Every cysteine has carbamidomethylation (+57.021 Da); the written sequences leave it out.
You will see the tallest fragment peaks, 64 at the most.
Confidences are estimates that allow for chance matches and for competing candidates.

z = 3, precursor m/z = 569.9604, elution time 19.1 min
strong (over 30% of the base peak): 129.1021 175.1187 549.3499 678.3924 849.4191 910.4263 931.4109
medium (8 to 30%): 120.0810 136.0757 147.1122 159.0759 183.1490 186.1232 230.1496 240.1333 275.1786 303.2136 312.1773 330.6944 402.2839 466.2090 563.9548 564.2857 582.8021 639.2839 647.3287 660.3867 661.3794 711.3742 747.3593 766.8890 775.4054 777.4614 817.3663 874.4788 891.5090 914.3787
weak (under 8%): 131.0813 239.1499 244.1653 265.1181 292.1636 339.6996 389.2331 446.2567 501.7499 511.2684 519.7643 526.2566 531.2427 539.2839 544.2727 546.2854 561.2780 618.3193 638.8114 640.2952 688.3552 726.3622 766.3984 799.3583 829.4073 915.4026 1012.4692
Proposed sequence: ASQKESGENVEFVKR (0.99)
Chemical formula: C72H118N22O26
Theoretical neutral mass: 1706.8588 Da
Matched intensity: 58%
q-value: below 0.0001
Residues whose order the peaks leave open: A1-S2, G7-E8
Peak assignments: 175.1187 y1, 303.2136 y2, 402.2839 y3, 549.3499 y4, 275.1786 y4++, 678.3924 y5, 339.6996 y5++, 777.4614 y6, 389.2331 y6++, 891.5090 y7, 446.2567 y7++, 539.2839 y9++, 582.8021 y10++, 647.3287 y11++, 711.3742 y12++, 775.4054 y13++, 159.0759 b2, 544.2727 b5, 817.3663 b8, 931.4109 b9, 466.2090 b9++, 660.3867 y5-H2O, 330.6944 y5-H2O++, 874.4788 y7-NH3, 638.8114 y11-NH3++, 766.3984 y13-H2O++, 766.8890 y13-NH3++, 526.2566 b5-H2O, 799.3583 b8-H2O, 914.3787 b9-NH3, 1012.4692 b10-H2O, 131.0813 a2, 563.9548 p-H2O+++, 564.2857 p-NH3+++, 120.0810 Imm-F

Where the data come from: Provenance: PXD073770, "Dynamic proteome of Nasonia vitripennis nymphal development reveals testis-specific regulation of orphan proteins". Sample from Nasonia vitripennis. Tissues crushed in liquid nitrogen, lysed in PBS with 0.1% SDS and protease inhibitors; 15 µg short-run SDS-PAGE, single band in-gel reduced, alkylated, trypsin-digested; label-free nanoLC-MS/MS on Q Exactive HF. Protein digestion was performed with trypsin. MS/MS acquired on Q Exactive HF.